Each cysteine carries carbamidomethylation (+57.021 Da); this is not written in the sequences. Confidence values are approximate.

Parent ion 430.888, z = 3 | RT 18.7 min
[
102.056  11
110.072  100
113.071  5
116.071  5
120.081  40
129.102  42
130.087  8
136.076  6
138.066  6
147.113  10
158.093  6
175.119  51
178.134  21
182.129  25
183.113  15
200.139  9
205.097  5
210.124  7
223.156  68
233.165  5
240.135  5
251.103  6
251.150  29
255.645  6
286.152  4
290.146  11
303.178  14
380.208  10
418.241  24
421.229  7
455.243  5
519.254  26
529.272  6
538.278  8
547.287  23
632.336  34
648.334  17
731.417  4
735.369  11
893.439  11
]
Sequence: HIFGTSTEKDR
Confidence: 99%
Theoretical neutral mass: 1289.6364 Da
Bond coverage: 9 of 10
Protein match: Dipeptidase (HMPREF9195_01926, A0AA87NL07)
Location: 237-247
Measured neutral mass: 1289.642 Da
Order taken from the database: H1-I2
Identified fragments:
m/z 110.072: immonium H
m/z 223.156: a2+
m/z 175.119: y1+
m/z 120.081: immonium F
m/z 251.150: b2+
m/z 418.241: y3+
m/z 547.287: y4+
m/z 648.334: y5+
m/z 290.146: y2+
m/z 893.439: y8+
m/z 102.056: immonium E
m/z 735.369: y6+
m/z 380.208: b3-H2O+
m/z 538.278: b5-H2O+
m/z 158.093: y1-NH3+
m/z 529.272: y4-H2O+
m/z 205.097: int FG
m/z 455.243: b4+

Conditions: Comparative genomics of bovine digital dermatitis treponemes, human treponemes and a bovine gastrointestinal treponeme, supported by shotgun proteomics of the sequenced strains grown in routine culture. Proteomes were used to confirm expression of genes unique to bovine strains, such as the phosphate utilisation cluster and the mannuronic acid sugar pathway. Sample details: material: cell pellet. Digestion of the proteins employed trypsin. Note that the instrument was Q Exactive.